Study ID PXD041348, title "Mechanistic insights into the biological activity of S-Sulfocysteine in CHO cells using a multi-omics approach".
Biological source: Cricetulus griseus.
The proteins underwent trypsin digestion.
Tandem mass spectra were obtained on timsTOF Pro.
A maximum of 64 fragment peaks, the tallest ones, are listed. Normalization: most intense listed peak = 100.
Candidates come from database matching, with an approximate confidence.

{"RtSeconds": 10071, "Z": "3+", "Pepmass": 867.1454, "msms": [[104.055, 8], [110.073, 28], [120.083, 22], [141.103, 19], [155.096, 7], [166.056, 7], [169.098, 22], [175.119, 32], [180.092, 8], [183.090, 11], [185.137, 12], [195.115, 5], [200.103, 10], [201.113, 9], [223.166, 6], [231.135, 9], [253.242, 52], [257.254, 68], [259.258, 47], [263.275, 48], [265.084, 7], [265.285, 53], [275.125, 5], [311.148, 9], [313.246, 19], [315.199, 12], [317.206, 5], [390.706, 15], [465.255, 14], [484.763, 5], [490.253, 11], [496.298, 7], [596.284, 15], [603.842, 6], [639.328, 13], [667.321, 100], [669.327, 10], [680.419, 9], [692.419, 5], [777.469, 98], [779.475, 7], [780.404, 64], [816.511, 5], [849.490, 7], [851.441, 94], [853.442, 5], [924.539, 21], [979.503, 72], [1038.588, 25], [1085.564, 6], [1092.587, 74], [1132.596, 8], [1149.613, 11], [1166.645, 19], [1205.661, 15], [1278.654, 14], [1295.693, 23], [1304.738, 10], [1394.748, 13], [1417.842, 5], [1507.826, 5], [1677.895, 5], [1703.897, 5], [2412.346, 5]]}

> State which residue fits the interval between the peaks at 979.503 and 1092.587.
The spacing comes out at 113.084. That corresponds to leucine or isoleucine (L/I), residue mass 113.084.

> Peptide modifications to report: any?
Yes. Reportable: a TMTpro tag on the N-terminus and carbamidomethylation on C1.

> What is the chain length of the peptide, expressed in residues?
Peptide length = 20 residues.

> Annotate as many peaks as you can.
* 667.321 = b3+
* 777.469 = y7+
* 851.441 = b5+
* 1092.587 = b7+
* 979.503 = b6+
* 780.404 = b4+
* 175.119 = y1+
* 110.073 = immonium H
* 1038.588 = y9+
* 1295.693 = y11+
* 120.083 = immonium F
* 169.098 = int. PA
* 924.539 = y8+
* 1166.645 = y10+
* 141.103 = int. PA-CO
* 596.284 = b2+
* 1205.661 = b8+
* 1278.654 = y11-NH3+
* 639.328 = a3+
* 1394.748 = y12+
* 1149.613 = y10-NH3+
* 200.103 = int. AQ
* 1304.738 = b9+
* 680.419 = y6+
* 104.055 = immonium M
* 496.298 = y4+
* 1507.826 = y13+

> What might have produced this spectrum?
[TMTpro]-C[Carbamidomethyl]MALAQLLVEQNFPAIAIHR - 0.99

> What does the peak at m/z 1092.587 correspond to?
At m/z 1092.587: b7+, corresponding to the first 7 residues (CMALAQL), charge 1+.

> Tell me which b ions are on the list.
b2, b3, b4, b5, b6, b7, b8 and b9.

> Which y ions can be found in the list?
y1, y4, y6, y7, y8, y9, y10, y11, y12 and y13.

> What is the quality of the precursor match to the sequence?
+1.7 ppm, based on a calculated m/z of 867.1439.